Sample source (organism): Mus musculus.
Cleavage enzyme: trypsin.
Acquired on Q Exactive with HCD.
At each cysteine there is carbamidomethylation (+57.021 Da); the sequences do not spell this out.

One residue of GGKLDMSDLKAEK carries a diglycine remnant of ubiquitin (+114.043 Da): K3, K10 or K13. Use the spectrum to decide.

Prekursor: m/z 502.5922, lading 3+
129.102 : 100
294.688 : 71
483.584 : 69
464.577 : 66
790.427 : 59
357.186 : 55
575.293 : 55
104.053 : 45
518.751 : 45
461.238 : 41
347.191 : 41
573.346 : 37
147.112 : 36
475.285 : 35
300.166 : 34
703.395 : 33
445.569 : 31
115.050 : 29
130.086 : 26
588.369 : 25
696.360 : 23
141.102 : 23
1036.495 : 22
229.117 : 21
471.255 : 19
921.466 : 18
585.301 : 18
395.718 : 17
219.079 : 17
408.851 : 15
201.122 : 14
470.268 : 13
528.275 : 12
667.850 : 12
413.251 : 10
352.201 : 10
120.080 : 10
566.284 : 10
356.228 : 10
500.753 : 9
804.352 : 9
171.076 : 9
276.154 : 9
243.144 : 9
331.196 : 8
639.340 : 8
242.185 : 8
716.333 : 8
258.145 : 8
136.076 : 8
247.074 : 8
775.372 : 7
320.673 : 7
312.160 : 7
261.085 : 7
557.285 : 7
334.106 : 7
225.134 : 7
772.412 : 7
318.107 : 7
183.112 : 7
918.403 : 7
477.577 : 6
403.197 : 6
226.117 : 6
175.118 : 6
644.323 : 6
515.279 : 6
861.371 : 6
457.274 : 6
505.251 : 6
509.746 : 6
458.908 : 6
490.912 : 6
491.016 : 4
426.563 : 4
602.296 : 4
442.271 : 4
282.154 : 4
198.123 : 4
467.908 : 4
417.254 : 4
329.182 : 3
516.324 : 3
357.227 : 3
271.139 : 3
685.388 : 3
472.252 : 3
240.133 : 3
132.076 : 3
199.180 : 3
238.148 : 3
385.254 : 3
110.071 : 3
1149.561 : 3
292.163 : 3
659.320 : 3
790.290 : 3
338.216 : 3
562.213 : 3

The modification resides on K3; written in full, GGK(gg)LDMSDLKAEK. A modification at K3 accounts for y5^2+ at 294.688, b3 at 357.186 and y7 at 790.427, whereas one at K10 does not. Localization to K3 is in line with y5^2+ at 294.688, b3 at 357.186 and y7 at 790.427; localization to K13 is not.

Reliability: 99%
Fragment matches: 104.05 -> immonium M, 115.05 -> b2, 129.10 -> y1-H2O, 130.09 -> y1-NH3, 147.11 -> y1, 201.12 -> int LD-CO, 219.08 -> int MS, 229.12 -> int LD, 238.15 -> y4^2+, 242.19 -> int LK, 247.07 -> int DM, 258.15 -> y2-H2O, 276.15 -> y2, 294.69 -> y5^2+, 300.17 -> int GK(gg), 329.18 -> y3-H2O, 334.11 -> int DMS, 347.19 -> y3, 352.20 -> y6^2+, 356.23 -> int K(gg)L, 357.19 -> b3, 395.72 -> y7^2+, 413.25 -> int GK(gg)L, 457.27 -> y4-H2O, 461.24 -> y8^2+, 464.58 -> y11^3+, 470.27 -> b4, 471.26 -> int K(gg)LD, 475.29 -> y4, 483.58 -> y12^3+, 509.75 -> y9-H2O^2+, 518.75 -> y9^2+, 528.28 -> int GK(gg)LD, 566.28 -> y10-H2O^2+, 575.29 -> y10^2+, 585.30 -> b5, 588.37 -> y5, 602.30 -> int K(gg)LDM, 685.39 -> y6-H2O, 696.36 -> y11^2+, 703.40 -> y6, 716.33 -> b6, 772.41 -> y7-H2O, 790.43 -> y7, 918.40 -> b8, 921.47 -> y8, 1036.50 -> y9